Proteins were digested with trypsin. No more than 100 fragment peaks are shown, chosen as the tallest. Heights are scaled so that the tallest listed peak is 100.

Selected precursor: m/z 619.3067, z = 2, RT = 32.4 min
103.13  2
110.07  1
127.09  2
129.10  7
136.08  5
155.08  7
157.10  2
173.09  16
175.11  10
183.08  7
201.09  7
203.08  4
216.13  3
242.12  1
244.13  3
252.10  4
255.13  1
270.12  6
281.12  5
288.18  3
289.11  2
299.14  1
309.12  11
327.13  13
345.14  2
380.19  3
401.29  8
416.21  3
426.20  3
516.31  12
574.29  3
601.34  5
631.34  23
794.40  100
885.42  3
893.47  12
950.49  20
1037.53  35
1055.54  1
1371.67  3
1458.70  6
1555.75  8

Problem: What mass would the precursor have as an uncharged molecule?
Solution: With 1.00728 as the proton mass, (m/z − 1.00728) × 2 = 1236.599 Da.

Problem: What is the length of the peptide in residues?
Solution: The peptide has 11 residues.

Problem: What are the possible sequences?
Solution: EASGVYDDLIR [secure]

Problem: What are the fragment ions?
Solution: 129.10 is int. GV-CO, 136.08 is imm(Y), 157.10 is int. GV, 173.09 is a2, 183.08 is b2-H2O, 201.09 is b2, 244.13 is int. SGV, 327.13 is b4-H2O, 345.14 is b4, 401.29 is y3, 426.20 is b5-H2O, 516.31 is y4, 631.34 is y5, 794.40 is y6, 893.47 is y7, 950.49 is y8, 1037.53 is y9

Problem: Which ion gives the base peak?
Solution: m/z 794.40 is assigned as y6, that is, the last 6 residues (YDDLIR), charge 1+.